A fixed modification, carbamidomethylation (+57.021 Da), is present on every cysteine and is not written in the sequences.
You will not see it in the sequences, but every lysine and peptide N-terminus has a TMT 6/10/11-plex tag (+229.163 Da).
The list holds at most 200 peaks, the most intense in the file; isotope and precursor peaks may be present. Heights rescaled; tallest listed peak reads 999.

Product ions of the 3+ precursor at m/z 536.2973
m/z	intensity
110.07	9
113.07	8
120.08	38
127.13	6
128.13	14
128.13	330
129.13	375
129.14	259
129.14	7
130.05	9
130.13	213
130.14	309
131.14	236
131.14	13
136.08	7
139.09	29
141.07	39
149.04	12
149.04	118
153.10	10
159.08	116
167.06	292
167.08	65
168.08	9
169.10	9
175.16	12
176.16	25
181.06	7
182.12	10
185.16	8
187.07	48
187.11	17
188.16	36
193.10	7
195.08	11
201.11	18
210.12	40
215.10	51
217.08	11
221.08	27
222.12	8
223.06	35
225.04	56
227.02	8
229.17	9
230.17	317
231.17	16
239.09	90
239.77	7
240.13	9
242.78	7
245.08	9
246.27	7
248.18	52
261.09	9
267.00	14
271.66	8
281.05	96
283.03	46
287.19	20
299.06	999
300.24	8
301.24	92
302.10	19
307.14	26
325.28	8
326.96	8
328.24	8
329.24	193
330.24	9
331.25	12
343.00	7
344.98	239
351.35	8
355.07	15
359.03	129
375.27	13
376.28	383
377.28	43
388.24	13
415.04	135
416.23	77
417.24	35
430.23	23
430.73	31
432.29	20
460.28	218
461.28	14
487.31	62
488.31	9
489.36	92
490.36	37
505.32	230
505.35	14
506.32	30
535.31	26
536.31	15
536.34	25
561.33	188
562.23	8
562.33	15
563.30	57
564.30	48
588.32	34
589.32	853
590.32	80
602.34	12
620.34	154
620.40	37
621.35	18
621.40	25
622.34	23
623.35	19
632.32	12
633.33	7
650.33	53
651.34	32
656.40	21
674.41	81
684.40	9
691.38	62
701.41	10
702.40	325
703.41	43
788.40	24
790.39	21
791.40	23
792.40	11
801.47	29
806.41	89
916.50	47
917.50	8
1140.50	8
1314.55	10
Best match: VMEIVDADEK
Est. probability: 0.99
Modified residues: only the fixed ones
Matched intensity: 60%
Protein match: FACT complex subunit SPT16 (SUPT16H, Q9Y5B9)
Protein positions: 202-211
Stretches of unproven order: none
Explained peaks: {"376.28": "y1", "505.32": "y2", "620.34": "y3", "691.38": "y4", "806.41": "y5", "329.24": "b1", "460.28": "b2", "589.32": "b3", "702.40": "b4", "801.47": "b5", "916.50": "b6", "487.31": "y2-H2O", "602.34": "y3-H2O", "788.40": "y5-H2O", "684.40": "b4-H2O", "301.24": "a1", "432.29": "a2", "561.33": "a3", "674.41": "a4", "159.08": "int(DA-CO)", "187.07": "int(DA)", "187.11": "int(VD-CO)", "215.10": "int(VD)", "217.08": "int(DE-CO)", "245.08": "int(DE)", "261.09": "int(ME)", "302.10": "int(DAD)", "230.17": "intact tag", "127.13": "reporter", "128.13": "reporter", "128.13": "reporter", "129.13": "reporter", "129.14": "reporter", "129.14": "reporter", "130.13": "reporter", "130.14": "reporter", "131.14": "reporter", "131.14": "reporter", "231.17": "intact tag+i", "330.24": "b1+i", "377.28": "y1+i", "461.28": "b2+i", "488.31": "y2-H2O+i", "506.32": "y2+i", "562.33": "a3+i", "590.32": "b3+i", "621.35": "y3+i", "703.41": "b4+i", "917.50": "b6+i"}

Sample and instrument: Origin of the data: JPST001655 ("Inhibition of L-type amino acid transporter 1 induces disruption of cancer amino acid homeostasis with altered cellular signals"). Sampled organism(s): Homo sapiens. Sample conditions: material: biliary tract cancer cells; strain: KKU-100; time: 30 min; extract: Fe(III)-IMAC phosphopeptide enrichment. Enzyme: trypsin. MS instrument: Q Exactive.